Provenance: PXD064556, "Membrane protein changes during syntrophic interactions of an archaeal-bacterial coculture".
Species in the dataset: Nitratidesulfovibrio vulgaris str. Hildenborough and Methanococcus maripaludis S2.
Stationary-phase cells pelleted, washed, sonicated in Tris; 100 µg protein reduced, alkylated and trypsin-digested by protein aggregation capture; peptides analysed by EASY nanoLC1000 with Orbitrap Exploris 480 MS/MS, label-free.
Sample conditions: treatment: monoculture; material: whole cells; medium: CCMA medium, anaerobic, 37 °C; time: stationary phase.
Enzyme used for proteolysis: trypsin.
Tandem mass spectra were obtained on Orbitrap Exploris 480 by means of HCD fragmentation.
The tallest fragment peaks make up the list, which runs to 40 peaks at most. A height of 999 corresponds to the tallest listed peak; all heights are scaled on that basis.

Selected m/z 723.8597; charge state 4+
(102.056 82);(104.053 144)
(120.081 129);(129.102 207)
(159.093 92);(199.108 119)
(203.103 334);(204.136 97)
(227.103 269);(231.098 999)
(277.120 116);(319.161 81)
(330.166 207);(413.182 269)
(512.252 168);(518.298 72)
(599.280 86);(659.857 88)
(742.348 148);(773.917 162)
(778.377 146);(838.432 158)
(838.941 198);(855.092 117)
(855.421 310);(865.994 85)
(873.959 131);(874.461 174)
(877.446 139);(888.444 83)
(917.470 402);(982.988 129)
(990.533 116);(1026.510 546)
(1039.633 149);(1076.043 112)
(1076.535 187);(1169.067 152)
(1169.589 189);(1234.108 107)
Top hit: TEVPEWVSMSAEDIEAKIVEMAKDGK (99%)
Modifications: none | Theoretical neutral mass: 2891.3933 Da | Mass error: +5.7 ppm | Explained intensity: 86% | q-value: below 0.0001 | Organism: Methanococcus maripaludis | Neutral mass: 2891.410 Da
Marked peaks: immonium E (102.056), immonium M (104.053), y1-H2O (129.102), immonium W (159.093), internal-PE-CO (199.108), a2 (203.103), y2 (204.136), internal-PE (227.103), b2 (231.098), y3 (319.161), b3 (330.166), internal-PEW (413.182), internal-VPEW (512.252), y5 (518.298), internal-PEWVS (599.280), y12²⁺ (659.857), b6 (742.348), y14²⁺ (773.917), y7 (778.377), y15²⁺ (838.432), y15²⁺+i (838.941), y23³⁺ (855.092), y23³⁺+i (855.421), y16²⁺ (873.959), y16²⁺+i (874.461), y8 (877.446), y17²⁺ (917.470), y18²⁺ (982.988), y9 (990.533), y19²⁺ (1026.510), y20²⁺ (1076.043), y21²⁺ (1169.067)